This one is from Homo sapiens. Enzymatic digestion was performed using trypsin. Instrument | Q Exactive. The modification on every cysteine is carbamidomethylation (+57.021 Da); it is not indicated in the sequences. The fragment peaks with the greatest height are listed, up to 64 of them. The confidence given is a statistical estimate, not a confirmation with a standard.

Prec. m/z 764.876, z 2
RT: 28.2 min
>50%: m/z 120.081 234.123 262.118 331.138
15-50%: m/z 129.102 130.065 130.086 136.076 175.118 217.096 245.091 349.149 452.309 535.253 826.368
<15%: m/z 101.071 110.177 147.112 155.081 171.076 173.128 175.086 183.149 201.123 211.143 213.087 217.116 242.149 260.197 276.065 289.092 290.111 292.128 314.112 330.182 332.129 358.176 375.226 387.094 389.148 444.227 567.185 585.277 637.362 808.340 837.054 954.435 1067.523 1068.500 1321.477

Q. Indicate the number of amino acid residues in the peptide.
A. Peptide length = 12 residues.

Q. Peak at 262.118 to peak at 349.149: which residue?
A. The observed gap, 87.031, agrees with the residue mass of serine (S), 87.032.

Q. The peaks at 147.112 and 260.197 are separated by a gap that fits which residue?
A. A difference of 113.085 is observed; it matches leucine or isoleucine (L/I), residue mass 113.084.

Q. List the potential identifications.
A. NFSLLQYQCDLK 99%

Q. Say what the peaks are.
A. 147.112 (y1), 260.197 (y2), 375.226 (y3), 535.253 (y4), 826.368 (y6), 954.435 (y7), 1067.523 (y8), 262.118 (b2), 349.149 (b3), 129.102 (y1-18), 130.086 (y1-17), 245.091 (b2-17), 331.138 (b3-18), 332.129 (b3-17), 444.227 (b4-18), 234.123 (a2), 173.128 (internal SL-28), 201.123 (internal SL), 242.149 (internal LQ), 276.065 (internal CD), 292.128 (internal QY), 389.148 (internal CDL), 567.185 (internal YQCD), 101.071 (immonium Q), 120.081 (immonium F), 136.076 (immonium Y)

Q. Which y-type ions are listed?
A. y1, y2, y3, y4, y6, y7 and y8.

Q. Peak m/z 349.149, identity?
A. Assignment for m/z 349.149: b3, i.e. the first 3 residues (NFS), charge 1+.

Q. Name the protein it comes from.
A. Nebulin (NEB, P20929), residues 7814 to 7825.